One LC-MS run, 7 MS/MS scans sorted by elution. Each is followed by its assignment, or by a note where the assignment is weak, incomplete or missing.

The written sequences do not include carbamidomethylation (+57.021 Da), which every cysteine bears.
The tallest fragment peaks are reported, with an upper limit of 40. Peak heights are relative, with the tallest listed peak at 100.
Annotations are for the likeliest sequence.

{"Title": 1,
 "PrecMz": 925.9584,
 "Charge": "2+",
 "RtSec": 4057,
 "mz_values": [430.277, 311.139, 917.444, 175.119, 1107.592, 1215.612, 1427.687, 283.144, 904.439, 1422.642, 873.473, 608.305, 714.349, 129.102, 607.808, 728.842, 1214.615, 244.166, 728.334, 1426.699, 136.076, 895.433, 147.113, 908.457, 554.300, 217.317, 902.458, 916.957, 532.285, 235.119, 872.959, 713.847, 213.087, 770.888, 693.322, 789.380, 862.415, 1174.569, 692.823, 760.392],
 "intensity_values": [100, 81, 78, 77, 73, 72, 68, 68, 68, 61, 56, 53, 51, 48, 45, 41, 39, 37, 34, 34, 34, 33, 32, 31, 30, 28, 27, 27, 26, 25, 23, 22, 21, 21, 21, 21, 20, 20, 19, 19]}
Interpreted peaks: 175.119 y1 +R, 789.380 y6, 902.458 y7 +L, 1214.615 y10 +PNT, 607.808 y10++, 1426.699 y12 +PD, 713.847 y12++, 311.139 b2 +YF, 283.144 a2, 916.957 p-NH3++, 136.076 Y immonium, 608.305 y10++ isotope, 714.349 y12++ isotope, 1215.612 y10 isotope
What it could be:
#1 YFIPDPNTLQQEQTR as its M+1 isotope 90%
Mods: none
Calculated mass: 1848.9006 Da

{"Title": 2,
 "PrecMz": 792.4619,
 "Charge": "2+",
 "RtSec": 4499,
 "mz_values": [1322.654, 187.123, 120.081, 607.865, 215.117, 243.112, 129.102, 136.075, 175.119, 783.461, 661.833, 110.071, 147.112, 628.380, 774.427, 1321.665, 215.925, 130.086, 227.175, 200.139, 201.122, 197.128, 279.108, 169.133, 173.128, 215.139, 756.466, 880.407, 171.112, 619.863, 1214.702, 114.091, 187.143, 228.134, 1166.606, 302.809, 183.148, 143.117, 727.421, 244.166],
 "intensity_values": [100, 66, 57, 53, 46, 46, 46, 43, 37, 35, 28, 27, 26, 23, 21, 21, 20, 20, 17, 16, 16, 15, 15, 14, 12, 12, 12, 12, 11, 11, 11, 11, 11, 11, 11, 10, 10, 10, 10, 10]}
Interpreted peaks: 147.112 y1 +K, 628.380 y5, 756.466 y6 +K, 1214.702 y10, 607.865 y10++, 129.102 y1-H2O, 130.086 y1-NH3, 114.091 a1, 227.175 a2, 783.461 p-H2O++, 120.081 F immonium
What it could be:
#1 [+42.0106]-VLDPFTIKPLDRK 40%
#2 none of these 60%

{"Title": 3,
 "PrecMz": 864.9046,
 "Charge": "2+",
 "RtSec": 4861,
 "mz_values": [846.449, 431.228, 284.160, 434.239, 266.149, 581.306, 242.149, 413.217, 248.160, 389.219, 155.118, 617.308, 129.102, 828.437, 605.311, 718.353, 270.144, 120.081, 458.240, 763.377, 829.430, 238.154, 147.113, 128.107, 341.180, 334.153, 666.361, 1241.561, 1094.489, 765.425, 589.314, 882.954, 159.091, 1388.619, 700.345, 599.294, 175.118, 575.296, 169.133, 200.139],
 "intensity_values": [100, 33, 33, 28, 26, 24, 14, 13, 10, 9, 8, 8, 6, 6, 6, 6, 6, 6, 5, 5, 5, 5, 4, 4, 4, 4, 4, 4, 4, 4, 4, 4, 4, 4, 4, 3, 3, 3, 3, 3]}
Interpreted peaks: 175.118 y1 +R, 1094.489 y10, 1241.561 y11 +F, 1388.619 y12 +F, 270.144 b2 +[+42.0106]-NI, 341.180 b3 +A, 617.308 b5-H2O, 242.149 a2, 120.081 F immonium
What it could be:
#1 [+42.0106]-NIAFFSTNCVEGTAR 40%
#2 none of these 60%

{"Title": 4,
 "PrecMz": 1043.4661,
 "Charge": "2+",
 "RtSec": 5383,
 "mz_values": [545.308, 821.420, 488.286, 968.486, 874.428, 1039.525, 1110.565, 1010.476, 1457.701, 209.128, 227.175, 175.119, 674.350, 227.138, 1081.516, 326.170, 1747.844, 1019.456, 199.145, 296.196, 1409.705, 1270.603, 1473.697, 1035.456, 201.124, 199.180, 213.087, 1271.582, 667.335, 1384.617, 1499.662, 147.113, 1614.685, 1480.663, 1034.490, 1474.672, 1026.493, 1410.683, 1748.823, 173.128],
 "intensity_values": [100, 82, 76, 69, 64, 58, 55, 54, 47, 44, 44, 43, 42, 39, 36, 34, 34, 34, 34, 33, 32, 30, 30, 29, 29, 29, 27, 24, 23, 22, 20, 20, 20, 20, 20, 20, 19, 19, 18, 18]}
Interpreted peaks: 147.113 y1 +K, 488.286 y4 +PPF, 545.308 y5 +G, 674.350 y6 +E, 821.420 y7 +F, 968.486 y8 +F, 1039.525 y9 +A, 1110.565 y10 +A, 1270.603 y11 +C, 1499.662 y13 +DN, 1614.685 y14 +D, 227.138 b2 +[+42.0106]-LA, 209.128 b2-H2O, 199.145 a2
What it could be:
#1 [+42.0106]-LATGSDDNCAAFFEGPPFK 60%
#2 none of these 40%

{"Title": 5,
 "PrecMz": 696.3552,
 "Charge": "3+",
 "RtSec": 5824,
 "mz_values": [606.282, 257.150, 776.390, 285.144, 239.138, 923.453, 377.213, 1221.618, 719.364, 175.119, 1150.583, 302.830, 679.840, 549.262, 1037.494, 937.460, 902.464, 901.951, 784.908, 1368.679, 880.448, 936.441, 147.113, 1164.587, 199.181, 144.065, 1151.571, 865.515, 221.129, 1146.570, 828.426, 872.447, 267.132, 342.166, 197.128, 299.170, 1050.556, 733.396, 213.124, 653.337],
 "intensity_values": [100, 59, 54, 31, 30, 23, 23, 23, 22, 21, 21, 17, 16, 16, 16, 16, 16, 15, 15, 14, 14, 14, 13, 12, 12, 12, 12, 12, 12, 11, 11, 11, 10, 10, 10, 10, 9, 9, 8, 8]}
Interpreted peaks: 175.119 y1 +R, 377.213 y3 +TT, 549.262 y5 +GD, 606.282 y6 +G, 719.364 y7 +I, 776.390 y8 +G, 923.453 y9 +F, 1037.494 y10 +N, 1150.583 y11 +L, 1221.618 y12 +A, 679.840 y13++ +H, 784.908 y15++ +PL, 828.426 y16++ +S, 901.951 y17++ +F, 285.144 b2 +[+42.0106]-EL, 1050.556 b9, 1164.587 b10 +N, 1368.679 b12 +FG, 267.132 b2-H2O, 144.065 a1, 257.150 a2, 299.170 int. ALN
What it could be:
#1 [+42.0106]-ELFSPLHALNFGIGGDTTR 75%
#2 none of these 25%

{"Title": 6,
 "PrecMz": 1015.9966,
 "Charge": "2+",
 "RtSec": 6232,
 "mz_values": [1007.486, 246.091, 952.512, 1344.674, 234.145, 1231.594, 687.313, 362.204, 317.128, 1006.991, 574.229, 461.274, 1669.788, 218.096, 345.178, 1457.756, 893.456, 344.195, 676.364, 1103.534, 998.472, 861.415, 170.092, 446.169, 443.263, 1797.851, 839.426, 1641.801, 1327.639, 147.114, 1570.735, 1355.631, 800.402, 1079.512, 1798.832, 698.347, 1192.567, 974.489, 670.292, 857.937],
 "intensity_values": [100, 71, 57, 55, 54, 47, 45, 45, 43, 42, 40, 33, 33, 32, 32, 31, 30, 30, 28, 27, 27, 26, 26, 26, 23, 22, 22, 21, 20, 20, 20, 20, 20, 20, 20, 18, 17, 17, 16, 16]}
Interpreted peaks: 147.114 y1 +K, 234.145 y2 +S, 362.204 y3 +Q, 461.274 y4 +V, 676.364 y6 +SQ, 839.426 y7 +Y, 952.512 y8 +I, 1103.534 y9 +E[+21.9819], 1231.594 y10 +Q, 1344.674 y11 +I, 1457.756 y12 +I, 857.937 y14++ +EQ, 893.456 y15++ +A, 246.091 b2 +NM, 317.128 b3 +A, 446.169 b4 +E, 574.229 b5 +Q, 687.313 b6 +I, 800.402 b7 +I, 1192.567 b10 +QE[+21.9819]I, 1355.631 b11 +Y, 1570.735 b13 +SQ, 1669.788 b14 +V, 1797.851 b15 +Q, 344.195 y3-H2O, 345.178 y3-NH3, 443.263 y4-H2O, 1327.639 y11-NH3, 670.292 b6-NH3, 218.096 a2, 1641.801 a14, 1006.991 p-H2O++, 1007.486 p-NH3++
What it could be:
#1 NMAEQIIQEIYSQVQSK with a sodium ion in place of a proton (+21.982 Da) (unlocalised) 90%

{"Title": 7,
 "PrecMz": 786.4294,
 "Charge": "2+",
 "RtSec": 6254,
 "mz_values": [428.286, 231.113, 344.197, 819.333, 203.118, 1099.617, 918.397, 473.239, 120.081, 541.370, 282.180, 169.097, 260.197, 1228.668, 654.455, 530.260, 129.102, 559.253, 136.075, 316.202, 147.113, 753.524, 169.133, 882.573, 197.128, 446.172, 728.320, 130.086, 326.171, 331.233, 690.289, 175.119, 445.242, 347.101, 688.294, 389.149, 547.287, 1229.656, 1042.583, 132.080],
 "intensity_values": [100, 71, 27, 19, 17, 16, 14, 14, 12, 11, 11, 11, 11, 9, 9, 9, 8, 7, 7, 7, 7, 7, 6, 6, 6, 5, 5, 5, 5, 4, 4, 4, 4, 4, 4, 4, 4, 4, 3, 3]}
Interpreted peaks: 147.113 y1 +K, 260.197 y2 +L, 331.233 y3 +A, 428.286 y4 +P, 541.370 y5 +I, 654.455 y6 +L, 753.524 y7 +V, 882.573 y8 +E, 1099.617 y10 +GC, 1228.668 y11 +E, 231.113 b2 +[+26.0157]-FG, 344.197 b3 +L, 473.239 b4 +E, 530.260 b5 +G, 690.289 b6 +C, 819.333 b7 +E, 918.397 b8 +V, 129.102 y1-H2O, 130.086 y1-NH3, 203.118 a2, 316.202 a3, 445.242 a4, 169.097 int. PA, 282.180 int. IPA, 347.101 int. EGC, 389.149 int. CEV, 446.172 int. GCEV, 120.081 F immonium
What it could be:
#1 [+26.0157]-FGLEGCEVLIPALK 90%
Mods: an acetaldehyde adduct on the N-terminus
Calculated mass: 1570.8429 Da

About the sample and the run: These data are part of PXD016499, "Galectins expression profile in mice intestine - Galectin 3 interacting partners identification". Sample species: Mus musculus. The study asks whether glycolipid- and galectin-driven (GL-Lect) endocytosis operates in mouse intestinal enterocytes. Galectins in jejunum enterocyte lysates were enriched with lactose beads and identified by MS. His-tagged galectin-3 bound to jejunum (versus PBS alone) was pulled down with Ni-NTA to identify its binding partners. Sample conditions: strain: C57BL/6; material: jejunum enterocytes. Digested with trypsin. Fragmentation method: HCD.